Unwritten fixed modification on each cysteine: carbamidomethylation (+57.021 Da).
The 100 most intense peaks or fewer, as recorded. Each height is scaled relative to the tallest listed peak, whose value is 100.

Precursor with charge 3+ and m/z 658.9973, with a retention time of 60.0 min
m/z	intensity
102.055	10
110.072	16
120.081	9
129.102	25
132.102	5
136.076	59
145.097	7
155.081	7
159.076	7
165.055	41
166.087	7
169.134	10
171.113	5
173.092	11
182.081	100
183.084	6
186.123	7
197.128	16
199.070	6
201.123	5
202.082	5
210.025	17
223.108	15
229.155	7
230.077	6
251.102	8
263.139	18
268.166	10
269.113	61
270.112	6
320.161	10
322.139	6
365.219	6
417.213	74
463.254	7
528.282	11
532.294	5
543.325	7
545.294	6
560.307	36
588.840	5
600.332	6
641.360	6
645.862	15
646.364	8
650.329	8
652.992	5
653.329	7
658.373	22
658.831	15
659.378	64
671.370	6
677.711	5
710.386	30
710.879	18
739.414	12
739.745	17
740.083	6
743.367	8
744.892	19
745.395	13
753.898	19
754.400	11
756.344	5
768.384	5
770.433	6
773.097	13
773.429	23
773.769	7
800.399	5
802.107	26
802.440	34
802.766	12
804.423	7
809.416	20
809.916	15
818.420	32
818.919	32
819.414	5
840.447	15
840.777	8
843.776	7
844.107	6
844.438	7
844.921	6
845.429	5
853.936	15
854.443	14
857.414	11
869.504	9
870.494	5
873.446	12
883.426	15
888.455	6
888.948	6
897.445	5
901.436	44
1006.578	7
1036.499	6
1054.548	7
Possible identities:
1) ATLGKEAVVHGLNESEASY - very high
Modifications: none; Calculated monoisotopic mass: 1973.9694 Da; Error: +0.3 ppm; Explained intensity: 44%; Backbone bonds with an ion: 14 of 18; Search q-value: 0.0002; From protein: Long-chain-fatty-acid--CoA ligase 4 (ACSL4, O60488); Neutral mass: 1973.970 Da; Stretches of unproven order: A1-T2, L3-E6
Fragment annotation:
102.055 → imm. E
110.072 → imm. H
136.076 → imm. Y
145.097 → a2
155.081 → b2-H2O
159.076 → int(AS)
171.113 → int(LG)
173.092 → b2
182.081 → y1
183.084 → y1 isotope
186.123 → int(GK)
251.102 → y2-H2O
268.166 → b3-H2O
269.113 → y2
322.139 → y3-H2O
532.294 → b11++
588.840 → b12++
600.332 → b6
645.862 → b13++
646.364 → b13++ isotope
652.992 → parent-H2O+++
653.329 → parent-NH3+++
671.370 → b7
710.386 → b14++
744.892 → b15-H2O++
745.395 → b15-H2O++ isotope
753.898 → b15++
754.400 → b15++ isotope
770.433 → b8
809.416 → b16-H2O++
809.916 → b16-H2O++ isotope
818.420 → b16++
818.919 → b16++ isotope
819.414 → b16++ 2nd isotope
844.921 → b17-H2O++
845.429 → b17-H2O++ isotope
853.936 → b17++
854.443 → b17++ isotope
869.504 → b9
888.455 → b18-H2O++
897.445 → b18++
1006.578 → b10
Looks chimeric with: ERLTGADGTPPGF/2 at m/z 659.33, with y1 166.087, y2 223.108, y3 320.161, y4 417.213, b7 743.367, b9 901.436

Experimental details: This sample is of Homo sapiens origin. Sarkosyl-insoluble filaments were extracted from cortex of individuals with FTLD-TDP Type C and analysed by chymotryptic peptide mass spectrometry. The aim was to identify the proteins that make up the filaments, including ANXA11 together with TDP-43. Runs are STAGE-tip peptide fractions from two individuals. Proteins were cut into peptides with chymotrypsin. Note that the data were acquired on Q Exactive Plus with HCD fragmentation.